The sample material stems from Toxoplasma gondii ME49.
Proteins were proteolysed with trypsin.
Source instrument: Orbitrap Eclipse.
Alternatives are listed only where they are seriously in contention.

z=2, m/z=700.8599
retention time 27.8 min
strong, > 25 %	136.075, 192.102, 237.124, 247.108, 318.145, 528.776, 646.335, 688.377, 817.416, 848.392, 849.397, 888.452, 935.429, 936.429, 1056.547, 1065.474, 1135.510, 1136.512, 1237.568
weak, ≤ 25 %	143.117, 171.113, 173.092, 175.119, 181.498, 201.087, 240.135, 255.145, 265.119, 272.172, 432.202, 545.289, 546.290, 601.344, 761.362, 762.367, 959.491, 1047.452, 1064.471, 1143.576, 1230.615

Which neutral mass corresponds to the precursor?
Taking the proton mass 1.00728 off the m/z and then multiplying by 2 gives 1399.705 Da.

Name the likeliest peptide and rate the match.
VASSPAAESGAGALGR
P(correct): 99%

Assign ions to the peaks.
143.117 a2; 171.113 b2; 175.119 y1; 240.135 b3-18; 528.776 y12^2+; 601.344 y7; 688.377 y8; 817.416 y9; 888.452 y10; 959.491 y11; 1056.547 y12; 1143.576 y13; 1230.615 y14

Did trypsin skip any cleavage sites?
It has none.

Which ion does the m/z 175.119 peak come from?
The m/z 175.119 peak is y1, meaning the last residue (R), charge 1+.

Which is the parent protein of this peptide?
Uncharacterized protein (TGME49_209500, S8GKG9), residues 521 to 536.

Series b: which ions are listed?
b2.